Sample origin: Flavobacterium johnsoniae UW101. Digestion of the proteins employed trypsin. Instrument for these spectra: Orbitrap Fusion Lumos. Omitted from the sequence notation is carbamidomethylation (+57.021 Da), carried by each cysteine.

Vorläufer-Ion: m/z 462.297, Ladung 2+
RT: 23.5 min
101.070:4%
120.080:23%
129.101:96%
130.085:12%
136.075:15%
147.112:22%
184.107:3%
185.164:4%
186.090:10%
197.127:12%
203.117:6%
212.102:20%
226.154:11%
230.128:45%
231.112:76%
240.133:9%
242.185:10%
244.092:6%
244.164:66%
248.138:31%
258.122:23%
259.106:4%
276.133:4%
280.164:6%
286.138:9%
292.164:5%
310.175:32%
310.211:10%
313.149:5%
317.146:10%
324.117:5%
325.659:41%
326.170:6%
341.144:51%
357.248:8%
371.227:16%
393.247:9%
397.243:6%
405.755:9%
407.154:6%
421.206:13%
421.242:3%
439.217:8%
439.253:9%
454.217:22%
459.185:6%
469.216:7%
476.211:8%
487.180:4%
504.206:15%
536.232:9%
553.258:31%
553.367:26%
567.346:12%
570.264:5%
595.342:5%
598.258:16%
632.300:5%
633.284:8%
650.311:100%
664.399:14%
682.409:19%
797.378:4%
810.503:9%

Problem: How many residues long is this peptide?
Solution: Its length is 8 residues.

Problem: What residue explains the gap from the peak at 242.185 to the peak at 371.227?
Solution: Between the peaks lies a gap of 129.042, matching glutamate (E), for which the residue mass is 129.043.

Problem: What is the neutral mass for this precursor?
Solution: It is 922.579 Da, since (m/z − 1.00728) × 2 gives that value.

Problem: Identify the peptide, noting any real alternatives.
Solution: IKEPVIPK
Probability correct: 99%
Close rivals: none close

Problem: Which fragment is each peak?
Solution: {"y1-H2O+": 129.10, "y1-NH3+": 130.09, "y1+": 147.11, "y2-H2O+": 226.15, "b2+": 242.19, "y2+": 244.16, "int. PVI": 310.21, "int. EPV": 326.17, "y3+": 357.25, "b3+": 371.23, "y7-NH3++": 397.24, "y7++": 405.76, "int. EPVI": 439.25, "y5+": 553.37, "b5+": 567.35, "y6-H2O+": 664.40, "y6+": 682.41, "y7+": 810.50}
Probably mixed in: QFPNEYK, 2+, precursor 463.22. Ions: b2+ 276.13, y2+ 310.18, y3+ 439.22, y4+ 553.26, y5+ 650.31, y6+ 797.38